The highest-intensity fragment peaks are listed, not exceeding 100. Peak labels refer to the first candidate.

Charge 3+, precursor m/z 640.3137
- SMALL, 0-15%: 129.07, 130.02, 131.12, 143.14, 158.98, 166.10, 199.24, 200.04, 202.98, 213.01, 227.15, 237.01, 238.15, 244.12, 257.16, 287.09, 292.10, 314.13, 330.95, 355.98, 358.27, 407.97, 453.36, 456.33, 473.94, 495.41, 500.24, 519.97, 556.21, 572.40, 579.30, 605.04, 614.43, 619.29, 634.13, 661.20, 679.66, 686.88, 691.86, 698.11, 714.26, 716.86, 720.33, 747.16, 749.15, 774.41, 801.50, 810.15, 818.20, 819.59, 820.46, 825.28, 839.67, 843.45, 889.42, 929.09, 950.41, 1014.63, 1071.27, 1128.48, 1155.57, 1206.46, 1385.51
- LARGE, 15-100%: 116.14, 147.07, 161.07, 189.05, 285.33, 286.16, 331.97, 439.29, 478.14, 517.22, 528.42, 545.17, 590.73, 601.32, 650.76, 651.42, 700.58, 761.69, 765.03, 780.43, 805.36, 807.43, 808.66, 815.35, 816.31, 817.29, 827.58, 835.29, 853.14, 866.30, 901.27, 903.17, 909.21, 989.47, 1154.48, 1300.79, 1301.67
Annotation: 650.76 [y11^2] | 866.30 [y15^2] | 161.07 [a2] | 700.58 [y12^2] | 808.66 [y14^2] | 286.16 [b3-H2O] | 189.05 [b2] | 147.07 [y1] | 989.47 [y8] | 765.03 [y13^2 or b14-H2O^2] | 1300.79 [y11] | 843.45 [y7-NH3] | 129.07 [y1-H2O] | 619.29 [b6] | 495.41 [y8^2]
Best hit: TSDSEVPDVESREDLIK
Posterior probability: 99%
Modifications: none
Monoisotopic mass: 1917.9167 Da
Precursor error: +1.3 ppm
Neutral mass: 1917.919 Da
Stretches of unproven order: T1-S2, S4-E5, P7-V9, E10-I16

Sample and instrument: This sample is of Homo sapiens origin. Enzymatic digestion was performed using trypsin. Run on Orbitrap Eclipse, fragmented with HCD. MS2 resolution: low (0.5 m/z tolerance).